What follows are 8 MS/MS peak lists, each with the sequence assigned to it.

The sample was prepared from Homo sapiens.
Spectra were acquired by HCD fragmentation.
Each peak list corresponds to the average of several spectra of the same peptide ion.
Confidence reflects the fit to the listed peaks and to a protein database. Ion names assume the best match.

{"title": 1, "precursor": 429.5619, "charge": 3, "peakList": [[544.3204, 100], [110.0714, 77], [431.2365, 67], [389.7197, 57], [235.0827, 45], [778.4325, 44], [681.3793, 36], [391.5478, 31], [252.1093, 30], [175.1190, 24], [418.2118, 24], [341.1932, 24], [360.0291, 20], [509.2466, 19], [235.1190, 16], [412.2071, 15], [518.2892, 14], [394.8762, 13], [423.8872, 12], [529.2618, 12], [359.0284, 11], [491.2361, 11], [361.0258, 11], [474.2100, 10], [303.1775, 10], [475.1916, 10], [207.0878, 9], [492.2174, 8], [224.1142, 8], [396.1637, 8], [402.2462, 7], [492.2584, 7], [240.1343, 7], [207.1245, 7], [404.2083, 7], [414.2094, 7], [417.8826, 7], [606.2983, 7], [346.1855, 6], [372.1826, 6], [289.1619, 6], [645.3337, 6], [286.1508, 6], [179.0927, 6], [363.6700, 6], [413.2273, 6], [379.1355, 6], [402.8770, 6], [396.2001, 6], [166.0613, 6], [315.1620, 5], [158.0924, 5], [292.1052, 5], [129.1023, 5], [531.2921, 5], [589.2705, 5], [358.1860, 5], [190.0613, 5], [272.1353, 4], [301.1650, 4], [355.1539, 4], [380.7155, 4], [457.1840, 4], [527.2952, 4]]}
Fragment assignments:
175.1190  y1
303.1775  y2
431.2365  y3
544.3204  y4
681.3793  y5
341.1932  y5²⁺
778.4325  y6
389.7197  y6²⁺
518.2892  y9²⁺
391.5478  y10³⁺
252.1093  b2
396.1637  b4
509.2466  b5
606.2983  b6
372.1826  b7²⁺
158.0924  y1-NH3
286.1508  y2-NH3
413.2273  y3-H2O
414.2094  y3-NH3
527.2952  y4-NH3
235.0827  b2-NH3
292.1052  b3-NH3
379.1355  b4-NH3
491.2361  b5-H2O
492.2174  b5-NH3
589.2705  b6-NH3
363.6700  b7-NH3²⁺
224.1142  a2
423.8872  precursor-NH3³⁺
207.1245  int PH-CO
235.1190  int PH
110.0714  imm. H
Likeliest peptide: NHGSLPHLQQR (99%)

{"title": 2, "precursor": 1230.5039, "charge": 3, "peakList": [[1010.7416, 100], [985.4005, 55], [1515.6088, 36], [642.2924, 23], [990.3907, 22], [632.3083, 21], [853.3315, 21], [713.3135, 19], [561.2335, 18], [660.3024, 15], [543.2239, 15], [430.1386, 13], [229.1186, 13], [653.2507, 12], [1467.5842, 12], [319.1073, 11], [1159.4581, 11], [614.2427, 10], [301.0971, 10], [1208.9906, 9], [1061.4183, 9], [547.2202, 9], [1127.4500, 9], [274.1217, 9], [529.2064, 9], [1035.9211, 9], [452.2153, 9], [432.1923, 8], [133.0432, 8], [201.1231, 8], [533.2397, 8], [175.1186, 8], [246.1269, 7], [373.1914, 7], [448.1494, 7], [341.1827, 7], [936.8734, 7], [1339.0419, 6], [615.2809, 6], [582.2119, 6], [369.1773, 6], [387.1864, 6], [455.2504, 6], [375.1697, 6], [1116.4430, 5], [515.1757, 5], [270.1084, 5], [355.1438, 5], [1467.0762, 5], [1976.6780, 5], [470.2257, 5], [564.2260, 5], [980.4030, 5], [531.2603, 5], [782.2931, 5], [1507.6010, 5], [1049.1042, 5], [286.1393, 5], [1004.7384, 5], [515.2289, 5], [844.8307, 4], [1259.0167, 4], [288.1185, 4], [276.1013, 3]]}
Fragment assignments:
175.1186  y1
582.2119  y4
653.2507  y5
782.2931  y6
853.3315  y7
990.3907  y8
1127.4500  y9
564.2260  y9²⁺
844.8307  y13²⁺
936.8734  y15²⁺
985.4005  y16²⁺
1035.9211  y17²⁺
1159.4581  y19²⁺
1208.9906  y20²⁺
1467.0762  y24²⁺
1515.6088  y25²⁺
229.1186  b2
286.1393  b3
387.1864  b4
547.2202  b5
660.3024  b6
369.1773  b4-H2O
529.2064  b5-H2O
642.2924  b6-H2O
201.1231  a2
632.3083  a6
246.1269  int C[Carbamidomethyl]L-CO
270.1084  int EGT-H2O
274.1217  int C[Carbamidomethyl]L
288.1185  int EGT
301.0971  int GTC[Carbamidomethyl]-H2O
319.1073  int GTC[Carbamidomethyl]
355.1438  int PPC[Carbamidomethyl]
375.1697  int TC[Carbamidomethyl]L
432.1923  int GTC[Carbamidomethyl]L
448.1494  int EGTC[Carbamidomethyl]
515.1757  int PPC[Carbamidomethyl]C[Carbamidomethyl]
614.2427  int PPC[Carbamidomethyl]C[Carbamidomethyl]V
713.3135  int PPC[Carbamidomethyl]C[Carbamidomethyl]VV
133.0432  imm. C(cam)
1467.5842  y24²⁺ iso1
Likeliest peptide: VEGTC[Carbamidomethyl]LPPC[Carbamidomethyl]C[Carbamidomethyl]VVSC[Carbamidomethyl]TPPSC[Carbamidomethyl]C[Carbamidomethyl]QLHHAEASC[Carbamidomethyl]C[Carbamidomethyl]R (99%)

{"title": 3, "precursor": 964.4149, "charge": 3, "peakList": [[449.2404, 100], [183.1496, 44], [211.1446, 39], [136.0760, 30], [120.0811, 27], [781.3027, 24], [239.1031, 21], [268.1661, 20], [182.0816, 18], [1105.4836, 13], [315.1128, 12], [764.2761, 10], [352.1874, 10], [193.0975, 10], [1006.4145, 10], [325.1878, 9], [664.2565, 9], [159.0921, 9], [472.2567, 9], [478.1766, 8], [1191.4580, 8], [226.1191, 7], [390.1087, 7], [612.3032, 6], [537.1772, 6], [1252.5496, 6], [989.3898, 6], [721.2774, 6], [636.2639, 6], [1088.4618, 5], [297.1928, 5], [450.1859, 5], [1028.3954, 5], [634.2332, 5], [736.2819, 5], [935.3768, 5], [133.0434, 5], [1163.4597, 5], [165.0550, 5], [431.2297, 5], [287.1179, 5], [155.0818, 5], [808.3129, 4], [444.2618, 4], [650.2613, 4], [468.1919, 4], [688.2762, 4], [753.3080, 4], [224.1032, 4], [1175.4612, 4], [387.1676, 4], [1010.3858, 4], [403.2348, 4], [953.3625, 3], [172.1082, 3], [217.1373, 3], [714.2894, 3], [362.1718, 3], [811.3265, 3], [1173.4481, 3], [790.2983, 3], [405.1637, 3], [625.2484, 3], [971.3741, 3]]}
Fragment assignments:
182.0816  y1
239.1031  y2
352.1874  y3
449.2404  y4
612.3032  y5
405.1637  b3
634.2332  b5
781.3027  b6
935.3768  b8
1006.4145  b9
1105.4836  b10
1252.5496  b11
431.2297  y4-H2O
764.2761  b6-NH3
989.3898  b9-NH3
1088.4618  b10-NH3
217.1373  a2
753.3080  a6
155.0818  int PG
183.1496  int PL-CO
211.1446  int PL
226.1191  int PGA
268.1661  int PLG
315.1128  int PGC[Carbamidomethyl]
325.1878  int PGAV
390.1087  int C[Carbamidomethyl]DN
472.2567  int PGAVF
478.1766  int PGC[Carbamidomethyl]Y
537.1772  int C[Carbamidomethyl]DNF
664.2565  int PGC[Carbamidomethyl]YW
721.2774  int PGC[Carbamidomethyl]YWG
120.0811  imm. F
133.0434  imm. C(cam)
136.0760  imm. Y
159.0921  imm. W
Likeliest peptide: MLC[Carbamidomethyl]DNFPGAVFPGC[Carbamidomethyl]YWGSYGYPLGY (99%)

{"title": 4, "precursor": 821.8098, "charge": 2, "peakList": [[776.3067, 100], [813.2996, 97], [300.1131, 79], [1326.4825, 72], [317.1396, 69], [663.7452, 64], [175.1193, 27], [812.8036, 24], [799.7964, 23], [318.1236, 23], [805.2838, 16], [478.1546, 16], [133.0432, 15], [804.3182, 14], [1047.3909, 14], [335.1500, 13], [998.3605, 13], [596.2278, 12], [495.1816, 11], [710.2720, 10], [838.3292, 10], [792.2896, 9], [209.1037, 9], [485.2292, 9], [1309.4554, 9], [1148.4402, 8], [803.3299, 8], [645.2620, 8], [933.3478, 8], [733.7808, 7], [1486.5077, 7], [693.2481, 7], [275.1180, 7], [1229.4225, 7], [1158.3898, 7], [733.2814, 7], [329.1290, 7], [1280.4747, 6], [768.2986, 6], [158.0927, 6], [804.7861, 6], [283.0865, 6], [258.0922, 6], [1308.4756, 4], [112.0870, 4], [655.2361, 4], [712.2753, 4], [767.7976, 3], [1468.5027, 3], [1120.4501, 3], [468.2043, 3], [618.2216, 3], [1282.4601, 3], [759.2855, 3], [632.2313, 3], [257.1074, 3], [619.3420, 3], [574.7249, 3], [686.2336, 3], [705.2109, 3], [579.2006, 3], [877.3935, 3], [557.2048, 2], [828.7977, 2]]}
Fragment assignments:
175.1193  y1
335.1500  y2
495.1816  y3
596.2278  y4
710.2720  y5
838.3292  y6
998.3605  y7
1158.3898  y8
1229.4225  y9
1326.4825  y10
663.7452  y10²⁺
317.1396  b2
485.2292  b4
645.2620  b5
805.2838  b6
933.3478  b7
1047.3909  b8
1148.4402  b9
574.7249  b9²⁺
1308.4756  b10
1468.5027  b11
158.0927  y1-NH3
318.1236  y2-NH3
478.1546  y3-NH3
579.2006  y4-NH3
693.2481  y5-NH3
1309.4554  y10-NH3
655.2361  y10-NH3²⁺
733.2814  y11-NH3²⁺
300.1131  b2-NH3
468.2043  b4-NH3
133.0432  a1
1120.4501  a9
1280.4747  a10
812.8036  precursor-H2O²⁺
813.2996  precursor-NH3²⁺
329.1290  int PAC[Carbamidomethyl]
112.0870  imm. R-NH3
733.7808  y11-NH3²⁺ iso1
Likeliest peptide: C[Carbamidomethyl]RPAC[Carbamidomethyl]C[Carbamidomethyl]QNTC[Carbamidomethyl]C[Carbamidomethyl]R (99%)

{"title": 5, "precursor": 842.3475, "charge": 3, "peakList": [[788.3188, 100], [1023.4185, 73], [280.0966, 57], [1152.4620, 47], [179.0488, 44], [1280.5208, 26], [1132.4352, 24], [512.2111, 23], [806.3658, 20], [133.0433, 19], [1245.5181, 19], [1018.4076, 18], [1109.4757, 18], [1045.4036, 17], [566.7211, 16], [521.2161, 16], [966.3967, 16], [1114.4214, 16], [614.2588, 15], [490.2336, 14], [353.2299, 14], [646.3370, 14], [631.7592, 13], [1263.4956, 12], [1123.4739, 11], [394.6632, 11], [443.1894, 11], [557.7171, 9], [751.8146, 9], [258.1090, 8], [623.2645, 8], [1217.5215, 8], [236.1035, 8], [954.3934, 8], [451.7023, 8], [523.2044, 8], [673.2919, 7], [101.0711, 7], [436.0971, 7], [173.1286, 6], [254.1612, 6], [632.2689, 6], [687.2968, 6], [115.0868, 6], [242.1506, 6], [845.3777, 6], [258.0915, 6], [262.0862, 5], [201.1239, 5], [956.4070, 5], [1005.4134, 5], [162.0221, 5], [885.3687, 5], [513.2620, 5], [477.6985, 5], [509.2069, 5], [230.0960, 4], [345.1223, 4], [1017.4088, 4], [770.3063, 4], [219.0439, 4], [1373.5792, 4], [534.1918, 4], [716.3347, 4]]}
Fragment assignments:
179.0488  y1
280.0966  y2
490.2336  y4
646.3370  y5
806.3658  y6
966.3967  y7
1023.4185  y8
512.2111  y8²⁺
1152.4620  y9
1280.5208  y10
254.1612  b2
353.2299  b3
513.2620  b4
673.2919  b5
788.3188  b6
394.6632  b6²⁺
885.3687  b7
443.1894  b7²⁺
1045.4036  b8
523.2044  b8²⁺
1132.4352  b9
566.7211  b9²⁺
1245.5181  b10
623.2645  b10²⁺
1373.5792  b11
687.2968  b11²⁺
751.8146  b12²⁺
1018.4076  b16²⁺
1123.4739  b18²⁺
262.0862  y2-H2O
1005.4134  y8-H2O
1263.4956  y10-NH3
631.7592  y10-H2O²⁺
770.3063  b6-H2O
1114.4214  b9-H2O
557.7171  b9-H2O²⁺
614.2588  b10-H2O²⁺
1017.4088  a8
1217.5215  a10
173.1286  int SL-CO
201.1239  int SL
230.0960  int PC[Carbamidomethyl]-CO
242.1506  int LQ
258.0915  int PC[Carbamidomethyl]
258.1090  int QE
345.1223  int PC[Carbamidomethyl]S
436.0971  int C[Carbamidomethyl]C[Carbamidomethyl]D
534.1918  int GC[Carbamidomethyl]C[Carbamidomethyl]R
101.0711  imm. Q
133.0433  imm. C(cam)
632.2689  y10-H2O²⁺ iso1
Likeliest peptide: RPVC[Carbamidomethyl]C[Carbamidomethyl]DPC[Carbamidomethyl]SLQEGC[Carbamidomethyl]C[Carbamidomethyl]RPITC[Carbamidomethyl] (99%)

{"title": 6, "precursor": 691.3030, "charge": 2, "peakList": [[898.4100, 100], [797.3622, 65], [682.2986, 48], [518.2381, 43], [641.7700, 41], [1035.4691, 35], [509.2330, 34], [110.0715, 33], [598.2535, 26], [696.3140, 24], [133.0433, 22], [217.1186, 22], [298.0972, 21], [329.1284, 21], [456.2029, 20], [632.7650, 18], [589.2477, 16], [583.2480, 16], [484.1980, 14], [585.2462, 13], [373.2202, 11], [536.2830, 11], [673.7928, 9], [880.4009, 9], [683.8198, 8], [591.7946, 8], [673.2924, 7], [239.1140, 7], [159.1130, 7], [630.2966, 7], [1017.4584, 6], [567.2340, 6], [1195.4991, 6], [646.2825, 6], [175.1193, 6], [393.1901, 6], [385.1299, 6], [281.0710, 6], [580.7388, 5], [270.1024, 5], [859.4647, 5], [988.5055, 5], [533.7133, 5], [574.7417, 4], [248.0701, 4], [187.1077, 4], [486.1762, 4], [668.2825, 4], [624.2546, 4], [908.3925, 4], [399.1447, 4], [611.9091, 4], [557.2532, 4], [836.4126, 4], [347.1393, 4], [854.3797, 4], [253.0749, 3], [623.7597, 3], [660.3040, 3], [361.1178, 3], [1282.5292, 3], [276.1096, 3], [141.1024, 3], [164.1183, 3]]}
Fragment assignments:
217.1186  y2
373.2202  y3
536.2830  y4
696.3140  y5
797.3622  y6
898.4100  y7
1035.4691  y8
518.2381  y8²⁺
1195.4991  y9
598.2535  y9²⁺
1282.5292  y10
641.7700  y10²⁺
187.1077  b2
347.1393  b3
484.1980  b4
585.2462  b5
583.2480  b9²⁺
880.4009  y7-H2O
1017.4584  y8-H2O
509.2330  y8-H2O²⁺
589.2477  y9-H2O²⁺
632.7650  y10-H2O²⁺
329.1284  b3-H2O
567.2340  b5-H2O
668.2825  b6-H2O
159.1130  a2
456.2029  a4
557.2532  a5
682.2986  precursor-H2O²⁺
239.1140  int HT
248.0701  int SC[Carbamidomethyl]
270.1024  int C[Carbamidomethyl]H-CO
298.0972  int C[Carbamidomethyl]H
385.1299  int SC[Carbamidomethyl]H
399.1447  int C[Carbamidomethyl]HT
486.1762  int SC[Carbamidomethyl]HT
110.0715  imm. H
133.0433  imm. C(cam)
Likeliest peptide: VSC[Carbamidomethyl]HTTC[Carbamidomethyl]YRPT (99%)

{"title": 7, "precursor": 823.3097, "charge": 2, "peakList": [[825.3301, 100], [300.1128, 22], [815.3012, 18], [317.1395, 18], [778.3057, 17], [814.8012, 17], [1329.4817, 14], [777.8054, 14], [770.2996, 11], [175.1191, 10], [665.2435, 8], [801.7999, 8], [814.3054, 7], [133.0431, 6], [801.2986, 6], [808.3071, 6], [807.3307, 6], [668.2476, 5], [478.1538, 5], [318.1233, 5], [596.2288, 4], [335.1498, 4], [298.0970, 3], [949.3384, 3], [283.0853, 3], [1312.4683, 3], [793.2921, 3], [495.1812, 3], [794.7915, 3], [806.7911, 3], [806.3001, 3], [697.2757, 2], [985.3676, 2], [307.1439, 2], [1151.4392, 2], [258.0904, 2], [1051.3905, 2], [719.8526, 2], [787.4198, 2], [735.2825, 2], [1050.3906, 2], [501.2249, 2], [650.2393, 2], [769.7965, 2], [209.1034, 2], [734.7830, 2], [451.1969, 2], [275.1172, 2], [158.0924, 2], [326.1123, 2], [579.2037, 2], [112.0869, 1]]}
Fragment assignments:
175.1191  y1
335.1498  y2
495.1812  y3
596.2288  y4
697.2757  y5
825.3301  y6
985.3676  y7
1329.4817  y10
665.2435  y10²⁺
317.1395  b2
501.2249  b4
949.3384  b7
1050.3906  b8
1151.4392  b9
158.0924  y1-NH3
318.1233  y2-NH3
478.1538  y3-NH3
579.2037  y4-NH3
807.3307  y6-H2O
808.3071  y6-NH3
734.7830  y11-NH3²⁺
300.1128  b2-NH3
133.0431  a1
814.3054  precursor-H2O²⁺
814.8012  precursor-NH3²⁺
112.0869  imm. R-NH3
735.2825  y11-NH3²⁺ iso1
815.3012  precursor-NH3²⁺ iso1
1051.3905  b8 iso1
Likeliest peptide: C[Carbamidomethyl]RPSC[Carbamidomethyl]C[Carbamidomethyl]QTTC[Carbamidomethyl]C[Carbamidomethyl]R (99%)

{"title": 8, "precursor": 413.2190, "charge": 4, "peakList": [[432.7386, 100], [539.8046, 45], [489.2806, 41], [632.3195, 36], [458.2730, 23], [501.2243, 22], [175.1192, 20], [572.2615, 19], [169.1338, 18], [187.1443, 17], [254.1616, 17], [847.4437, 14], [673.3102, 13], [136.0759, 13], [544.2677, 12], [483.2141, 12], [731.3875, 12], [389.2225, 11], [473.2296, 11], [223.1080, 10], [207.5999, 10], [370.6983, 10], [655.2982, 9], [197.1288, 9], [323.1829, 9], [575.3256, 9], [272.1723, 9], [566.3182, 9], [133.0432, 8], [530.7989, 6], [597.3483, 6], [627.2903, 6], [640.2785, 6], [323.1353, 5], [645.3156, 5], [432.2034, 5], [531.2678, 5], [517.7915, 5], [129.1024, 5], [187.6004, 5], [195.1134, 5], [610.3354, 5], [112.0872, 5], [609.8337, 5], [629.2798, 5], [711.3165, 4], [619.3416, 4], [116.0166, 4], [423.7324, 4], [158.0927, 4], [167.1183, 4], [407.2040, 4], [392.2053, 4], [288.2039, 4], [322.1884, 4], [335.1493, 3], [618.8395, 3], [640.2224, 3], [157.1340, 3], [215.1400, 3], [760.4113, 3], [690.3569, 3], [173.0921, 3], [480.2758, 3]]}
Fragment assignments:
175.1192  y1
458.2730  y4
389.2225  y6²⁺
432.7386  y7²⁺
489.2806  y8²⁺
539.8046  y9²⁺
575.3256  y10²⁺
618.8395  y11²⁺
254.1616  b2
207.5999  b3²⁺
501.2243  b4
572.2615  b5
673.3102  b6
158.0927  y1-NH3
597.3483  y5-NH3
760.4113  y6-NH3
847.4437  y7-NH3
423.7324  y7-H2O²⁺
480.2758  y8-H2O²⁺
530.7989  y9-H2O²⁺
566.3182  y10-H2O²⁺
609.8337  y11-H2O²⁺
483.2141  b4-H2O
655.2982  b6-H2O
473.2296  a4
544.2677  a5
645.3156  a6
169.1338  int PV-CO
173.0921  int AT
187.1443  int TI-CO
197.1288  int PV
215.1400  int TI
407.2040  int SYR
112.0872  imm. R-NH3
133.0432  imm. C(cam)
136.0759  imm. Y
610.3354  y11-H2O²⁺ iso1
619.3416  y11²⁺ iso1
Likeliest peptide: RPC[Carbamidomethyl]SATISYRPVSR (99%)